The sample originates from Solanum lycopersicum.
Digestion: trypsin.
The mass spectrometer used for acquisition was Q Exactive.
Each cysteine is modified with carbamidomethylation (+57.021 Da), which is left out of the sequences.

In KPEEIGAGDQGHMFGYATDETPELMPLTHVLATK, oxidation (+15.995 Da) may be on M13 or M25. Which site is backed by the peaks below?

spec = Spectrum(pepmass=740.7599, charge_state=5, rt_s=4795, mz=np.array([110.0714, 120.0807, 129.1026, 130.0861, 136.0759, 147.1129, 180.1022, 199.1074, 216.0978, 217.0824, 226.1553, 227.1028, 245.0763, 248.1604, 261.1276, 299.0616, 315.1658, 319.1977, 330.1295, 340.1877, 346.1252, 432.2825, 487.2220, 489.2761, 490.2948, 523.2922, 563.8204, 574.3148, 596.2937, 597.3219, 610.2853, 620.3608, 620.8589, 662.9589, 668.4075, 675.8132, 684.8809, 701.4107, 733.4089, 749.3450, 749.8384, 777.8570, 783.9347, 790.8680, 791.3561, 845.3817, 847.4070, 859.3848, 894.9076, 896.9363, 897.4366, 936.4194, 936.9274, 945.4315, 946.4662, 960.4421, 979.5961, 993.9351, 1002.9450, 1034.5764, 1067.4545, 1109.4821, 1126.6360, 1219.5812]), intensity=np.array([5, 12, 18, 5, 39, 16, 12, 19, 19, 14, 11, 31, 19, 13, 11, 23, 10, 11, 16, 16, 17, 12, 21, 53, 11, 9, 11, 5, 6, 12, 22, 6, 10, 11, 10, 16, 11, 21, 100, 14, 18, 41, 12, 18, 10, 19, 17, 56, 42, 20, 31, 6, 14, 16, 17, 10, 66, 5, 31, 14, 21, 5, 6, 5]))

Ion evidence (y13^3+ at 489.2761, y13^2+ at 733.4089 and b16^2+ at 859.3848) fits M25, not M13. It is on M25, making the peptide KPEEIGAGDQGHMFGYATDETPELM(ox)PLTHVLATK.

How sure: very strong
Peak identities:
H immonium: 110.0714
F immonium: 120.0807
y1-18: 129.1026
y1-17: 130.0861
Y immonium: 136.0759
y1: 147.1129
int(TP): 199.1074
int(TD): 217.0824
b2: 226.1553
int(PE): 227.1028
int(DE): 245.0763
y2: 248.1604
int(LM(ox)): 261.1276
y3: 319.1977
int(PEL): 340.1877
int(TDE): 346.1252
y4: 432.2825
int(PELM(ox)): 487.2220
y13^3+: 489.2761
y9^2+: 490.2948
y10^2+: 563.8204
b5: 597.3219
b12^2+: 610.2853
y11^2+: 620.3608
y6: 668.4075
b13^2+: 675.8132
y12^2+: 684.8809
y13-64^2+: 701.4107
y13^2+: 733.4089
b14^2+: 749.3450
b15^2+: 777.8570
y14^2+: 783.9347
b16^2+: 859.3848
b17^2+: 894.9076
b9: 897.4366
b18-18^2+: 936.4194
b18-17^2+: 936.9274
b18^2+: 945.4315
y9: 979.5961
b19-18^2+: 993.9351
b19^2+: 1002.9450
b20^2+: 1067.4545
b21-17^2+: 1109.4821
y10: 1126.6360
b12: 1219.5812